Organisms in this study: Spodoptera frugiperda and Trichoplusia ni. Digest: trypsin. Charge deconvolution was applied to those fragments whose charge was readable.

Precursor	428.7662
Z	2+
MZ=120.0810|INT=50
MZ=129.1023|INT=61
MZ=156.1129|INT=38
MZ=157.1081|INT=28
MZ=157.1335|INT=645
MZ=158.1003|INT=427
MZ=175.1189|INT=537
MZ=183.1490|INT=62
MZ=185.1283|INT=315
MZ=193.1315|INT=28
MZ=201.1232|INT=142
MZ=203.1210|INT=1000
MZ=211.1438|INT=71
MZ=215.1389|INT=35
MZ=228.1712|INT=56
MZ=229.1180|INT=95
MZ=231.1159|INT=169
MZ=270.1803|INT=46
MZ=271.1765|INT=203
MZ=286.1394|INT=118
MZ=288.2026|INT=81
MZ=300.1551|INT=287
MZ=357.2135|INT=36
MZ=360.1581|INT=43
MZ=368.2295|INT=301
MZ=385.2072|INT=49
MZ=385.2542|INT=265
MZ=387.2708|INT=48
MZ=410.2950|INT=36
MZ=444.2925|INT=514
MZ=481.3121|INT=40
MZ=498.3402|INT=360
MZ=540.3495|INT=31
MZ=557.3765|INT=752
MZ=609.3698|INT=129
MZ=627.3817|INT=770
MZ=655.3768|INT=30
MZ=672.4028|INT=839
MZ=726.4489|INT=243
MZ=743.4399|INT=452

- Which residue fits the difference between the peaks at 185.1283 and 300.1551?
  Taking the difference yields 115.0268, in agreement with aspartate (D), residue mass 115.0269.

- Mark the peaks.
  m/z 672.4028: y6
m/z 557.3765: y5
m/z 157.1335: a2
m/z 175.1189: y1
m/z 444.2925: y4
m/z 743.4399: y7
m/z 185.1283: b2
m/z 300.1551: b3
m/z 271.1765: y2-NH3
m/z 201.1232: internal DL-CO
m/z 286.1394: internal DLG
m/z 229.1180: internal DL
m/z 288.2026: y2
m/z 385.2072: internal DLGV
m/z 387.2708: y3
m/z 270.1803: internal LGV
m/z 540.3495: y5-NH3
m/z 655.3768: y6-NH3
m/z 157.1081: y1-H2O

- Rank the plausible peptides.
  LADLGVLR (prob. 0.99)

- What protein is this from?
  Armadillo repeat-containing protein 8 (SFRICE_001261, A0A2H1VD14, Spodoptera frugiperda), residues 619 to 626 (shared; other genes: 1).